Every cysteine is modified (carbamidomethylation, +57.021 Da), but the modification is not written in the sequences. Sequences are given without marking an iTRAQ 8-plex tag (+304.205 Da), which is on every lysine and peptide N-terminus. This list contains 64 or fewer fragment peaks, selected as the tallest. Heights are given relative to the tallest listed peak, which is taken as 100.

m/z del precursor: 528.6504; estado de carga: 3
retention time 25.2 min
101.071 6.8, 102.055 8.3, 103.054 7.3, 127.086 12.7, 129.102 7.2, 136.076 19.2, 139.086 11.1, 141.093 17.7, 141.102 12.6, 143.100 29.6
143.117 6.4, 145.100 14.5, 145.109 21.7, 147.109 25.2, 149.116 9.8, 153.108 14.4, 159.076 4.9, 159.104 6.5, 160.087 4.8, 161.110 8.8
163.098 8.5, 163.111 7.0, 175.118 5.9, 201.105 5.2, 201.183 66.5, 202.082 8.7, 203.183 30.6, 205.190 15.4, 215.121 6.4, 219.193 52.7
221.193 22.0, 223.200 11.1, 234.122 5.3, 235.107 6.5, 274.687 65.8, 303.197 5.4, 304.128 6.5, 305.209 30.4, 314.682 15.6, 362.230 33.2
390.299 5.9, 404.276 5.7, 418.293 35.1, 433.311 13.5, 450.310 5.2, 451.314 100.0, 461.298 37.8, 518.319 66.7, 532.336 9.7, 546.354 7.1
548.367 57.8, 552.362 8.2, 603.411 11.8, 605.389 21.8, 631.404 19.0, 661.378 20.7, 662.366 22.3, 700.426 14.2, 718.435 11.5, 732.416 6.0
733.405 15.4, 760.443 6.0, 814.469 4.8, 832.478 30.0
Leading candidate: GVGLSNFGPK
Probability: 99%
Alternative assignments: none
Theoretical neutral mass: 1582.9293 Da
Error: +0.1 ppm
Bonds covered: 9 of 9
Protein match: Aldo/keto reductase (MAE_37350, B0JNX7)
Precursor neutral mass: 1582.929 Da
Labelled peaks:
  202.082 int. SN
  274.687 y2++
  303.197 y3++
  305.209 whole tag
  362.230 b1
  451.314 y1
  461.298 b2
  518.319 b3
  548.367 y2
  603.411 a4
  605.389 y3
  631.404 b4
  700.426 b5-H2O
  718.435 b5
  814.469 b6-H2O
  832.478 b6

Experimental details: Organism(s): Microcystis aeruginosa. The proteins underwent trypsin digestion. Fragment spectra were generated by HCD and measured on Q Exactive HF.